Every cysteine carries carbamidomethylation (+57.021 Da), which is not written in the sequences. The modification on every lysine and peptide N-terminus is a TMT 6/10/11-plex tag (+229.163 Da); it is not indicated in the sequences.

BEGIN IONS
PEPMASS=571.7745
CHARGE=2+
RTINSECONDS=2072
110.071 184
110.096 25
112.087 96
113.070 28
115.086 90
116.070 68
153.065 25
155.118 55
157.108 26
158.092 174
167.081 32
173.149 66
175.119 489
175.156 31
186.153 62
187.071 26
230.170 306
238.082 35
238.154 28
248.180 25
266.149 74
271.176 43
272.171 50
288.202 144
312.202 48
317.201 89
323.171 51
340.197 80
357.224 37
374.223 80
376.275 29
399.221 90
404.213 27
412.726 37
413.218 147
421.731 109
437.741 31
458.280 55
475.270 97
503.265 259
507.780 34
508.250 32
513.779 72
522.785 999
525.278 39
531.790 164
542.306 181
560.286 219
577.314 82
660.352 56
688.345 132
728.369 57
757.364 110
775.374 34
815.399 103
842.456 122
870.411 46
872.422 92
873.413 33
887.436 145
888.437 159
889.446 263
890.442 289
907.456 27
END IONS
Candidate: SGEGQS[+79.9663]LR
Certainty: 99%
Next best: nothing close
Modifications: phosphorylation on S6 | Chemical formula: C40[13C]4H77N13[15N]O19P | Mass error: +1.1 ppm | Explained intensity: 52% | Protein: Ubiquitin recognition factor in ER-associated degradation protein 1 (UFD1, Q92890) | Location: 294-301 | Species: Homo sapiens | Peptide ends: one end was not made by the enzyme | Residues the ladder does not order: none
Fragment assignments: y1 175.119 | y2 288.202 | b1 317.201 | b2 374.223 | b3 503.265 | b4 560.286 | b5 688.345 | y1-H2O 157.108 | y1-NH3 158.092 | y2-NH3 271.176 | y3-H3PO4 357.224 | y5-H3PO4 542.306 | y7-H3PO4 728.369 | b6-H3PO4 757.364 | a3 475.270 | a5 660.352 | p-H3PO4²⁺ 522.785 | GE internal 187.071 | imm(R-NH3) 112.087 | whole tag 230.170

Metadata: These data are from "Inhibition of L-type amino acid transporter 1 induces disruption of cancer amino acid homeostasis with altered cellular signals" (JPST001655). Taxon: Homo sapiens. Tryptic phosphopeptides enriched by Fe(III)-IMAC, TMT 10-plex labeled, mixed, high pH C18 fractionated; nano LC-MS/MS on Q Exactive, MS2-based TMT quantitation. Sample details: material: biliary tract cancer cells; strain: KKU-100; time: 15 min; extract: Fe(III)-IMAC phosphopeptide enrichment. The digesting enzyme was trypsin. The instrument in this experiment was Q Exactive.